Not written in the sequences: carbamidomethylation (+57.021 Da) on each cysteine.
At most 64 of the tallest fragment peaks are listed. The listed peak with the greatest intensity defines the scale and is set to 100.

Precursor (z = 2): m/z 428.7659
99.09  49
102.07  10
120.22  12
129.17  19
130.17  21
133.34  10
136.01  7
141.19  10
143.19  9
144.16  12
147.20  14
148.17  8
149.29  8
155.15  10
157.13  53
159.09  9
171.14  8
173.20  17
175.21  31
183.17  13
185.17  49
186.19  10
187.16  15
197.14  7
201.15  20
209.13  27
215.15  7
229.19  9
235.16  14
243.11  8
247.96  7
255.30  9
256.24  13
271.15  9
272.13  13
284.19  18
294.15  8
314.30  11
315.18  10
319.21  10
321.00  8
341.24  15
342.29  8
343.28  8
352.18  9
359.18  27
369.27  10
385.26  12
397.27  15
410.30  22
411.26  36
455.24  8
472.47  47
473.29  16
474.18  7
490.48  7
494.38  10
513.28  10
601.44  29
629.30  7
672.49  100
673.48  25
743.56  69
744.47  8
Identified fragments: 175.21 y1, 359.18 y3, 472.47 y4, 601.44 y5, 672.49 y6, 743.56 y7, 185.17 b2, 256.24 b3, 385.26 b4, 157.13 a2, 473.29 y4 M+1, 673.48 y6 M+1, 744.47 y7 M+1
Call: LAAELALR
Confidence: fairly high, 95%
Modified residues: none | Chemical formula: C38H69N11O11 | Error: -0.6 ppm | Bond coverage: 6 of 7 | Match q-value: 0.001 | From protein: DRBM domain-containing protein (DR_2281, Q9RS46) | Residues: 84-91 | Species: Deinococcus radiodurans | Precursor neutral mass: 855.517 Da | Order not fixed by the main ion series: A6-L7

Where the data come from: Proteins were subjected to digestion with trypsin. Frag. method: HCD. The fragment scans are low resolution (about ±0.5 m/z).